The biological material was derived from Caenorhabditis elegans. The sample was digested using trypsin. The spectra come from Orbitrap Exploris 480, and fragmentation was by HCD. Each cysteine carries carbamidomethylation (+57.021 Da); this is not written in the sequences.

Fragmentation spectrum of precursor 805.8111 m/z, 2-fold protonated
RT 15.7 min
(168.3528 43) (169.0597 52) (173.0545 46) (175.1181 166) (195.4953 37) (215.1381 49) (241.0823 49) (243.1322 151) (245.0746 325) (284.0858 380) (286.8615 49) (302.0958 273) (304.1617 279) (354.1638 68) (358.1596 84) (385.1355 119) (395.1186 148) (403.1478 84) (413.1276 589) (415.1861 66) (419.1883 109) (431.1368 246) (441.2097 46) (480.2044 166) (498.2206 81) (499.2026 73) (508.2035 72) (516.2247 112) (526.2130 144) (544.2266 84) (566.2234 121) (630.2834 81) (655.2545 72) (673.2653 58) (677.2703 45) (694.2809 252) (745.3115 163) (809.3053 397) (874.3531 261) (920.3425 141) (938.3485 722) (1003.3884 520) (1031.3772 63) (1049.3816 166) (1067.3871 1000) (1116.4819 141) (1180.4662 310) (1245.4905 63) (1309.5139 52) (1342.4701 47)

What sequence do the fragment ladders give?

The neutral mass of the precursor (m/z 805.8111, 2+) is 1609.608 Da.

y ions: C-terminus first, starting mass water plus a proton (19.018):
y1 175.1181: +156.1003 = R
y2 304.1617: +129.0436 = E
y3 419.1883: +115.0266 = D
y4 566.2234: +147.0351 = M(+15.99)
y5 694.2809: +128.0575 = Q
y6 809.3053: +115.0244 = D
y7 938.3485: +129.0432 = E
y8 1067.3871: +129.0386 = E
y9 1180.4662: +113.0791 = L/I
y10 1309.5139: +129.0477 = E
How far from the last y ion to MH+? 301.10 = a gap, perhaps D + W

b fragments, read from the N-terminus, starting with one proton (1.007):
b? 302.0958: +301.0885 = a gap, perhaps D + W
b? 431.1368: +129.0410 = E
b? 544.2266: +113.0898 = L/I
b? 673.2653: +129.0387 = E

From these steps alone: [301.0885 Da]ELEEDQM[Oxidation]DER. L stands for leucine or isoleucine, which have the same mass.

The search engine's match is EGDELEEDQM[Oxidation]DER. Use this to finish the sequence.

EGD accounts for the 301.0885 gap (calc. 301.091).
Whole peptide: calculated 1609.605 Da, measured 1609.608.

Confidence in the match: near certain, 99%
Fragment ions: 169.0597 -> b(2)-H2O; 173.0545 -> int. GD; 175.1181 -> y(1); 215.1381 -> int. EL-CO; 243.1322 -> int. EL; 245.0746 -> int. DE; 284.0858 -> b(3)-H2O; 302.0958 -> b(3); 304.1617 -> y(2); 358.1596 -> int. DEL; 413.1276 -> b(4)-H2O; 419.1883 -> y(3); 431.1368 -> b(4); 516.2247 -> a(5); 526.2130 -> b(5)-H2O; 544.2266 -> b(5); 566.2234 -> y(4); 630.2834 -> y(5)-CH4SO; 655.2545 -> y(10)++; 673.2653 -> b(6); 694.2809 -> y(5); 745.3115 -> y(6)-CH4SO; 809.3053 -> y(6); 874.3531 -> y(7)-CH4SO; 920.3425 -> y(7)-H2O; 938.3485 -> y(7); 1003.3884 -> y(8)-CH4SO; 1049.3816 -> y(8)-H2O; 1067.3871 -> y(8); 1116.4819 -> y(9)-CH4SO; 1180.4662 -> y(9); 1309.5139 -> y(10)